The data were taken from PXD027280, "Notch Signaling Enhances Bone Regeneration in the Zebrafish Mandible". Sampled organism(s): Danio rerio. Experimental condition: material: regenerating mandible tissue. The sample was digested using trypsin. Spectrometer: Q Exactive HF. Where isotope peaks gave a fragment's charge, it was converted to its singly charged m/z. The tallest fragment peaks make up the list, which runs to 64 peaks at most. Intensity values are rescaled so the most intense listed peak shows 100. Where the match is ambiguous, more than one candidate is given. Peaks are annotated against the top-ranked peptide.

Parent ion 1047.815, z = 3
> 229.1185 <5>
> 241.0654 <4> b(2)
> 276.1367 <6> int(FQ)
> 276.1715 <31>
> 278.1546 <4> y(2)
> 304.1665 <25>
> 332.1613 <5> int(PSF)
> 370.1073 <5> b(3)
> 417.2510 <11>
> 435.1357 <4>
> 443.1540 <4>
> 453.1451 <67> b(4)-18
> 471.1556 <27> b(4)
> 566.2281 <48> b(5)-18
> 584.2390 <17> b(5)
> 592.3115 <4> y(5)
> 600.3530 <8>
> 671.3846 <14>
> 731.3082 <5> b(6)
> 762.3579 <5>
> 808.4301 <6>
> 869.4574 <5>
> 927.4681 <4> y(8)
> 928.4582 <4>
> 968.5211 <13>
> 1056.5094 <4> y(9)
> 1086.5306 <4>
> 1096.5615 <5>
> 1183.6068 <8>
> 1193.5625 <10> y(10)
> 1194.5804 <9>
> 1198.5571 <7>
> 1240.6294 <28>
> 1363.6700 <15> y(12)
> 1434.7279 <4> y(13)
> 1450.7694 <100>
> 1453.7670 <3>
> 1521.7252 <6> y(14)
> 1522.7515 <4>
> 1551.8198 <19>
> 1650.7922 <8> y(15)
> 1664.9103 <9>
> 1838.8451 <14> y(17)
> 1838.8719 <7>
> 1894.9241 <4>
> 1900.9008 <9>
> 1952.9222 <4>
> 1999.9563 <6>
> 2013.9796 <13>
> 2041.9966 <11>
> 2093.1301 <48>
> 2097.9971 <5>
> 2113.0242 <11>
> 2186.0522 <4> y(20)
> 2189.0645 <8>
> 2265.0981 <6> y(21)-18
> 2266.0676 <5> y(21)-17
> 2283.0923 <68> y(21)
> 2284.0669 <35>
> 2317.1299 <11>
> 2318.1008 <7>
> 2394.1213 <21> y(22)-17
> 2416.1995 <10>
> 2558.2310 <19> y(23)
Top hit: C(pyrocam)PETLFQPSFIGMESAGIHETAYNSIMK
Reliability: 75%
Competing matches: n/a
Precursor neutral mass: 3140.423 Da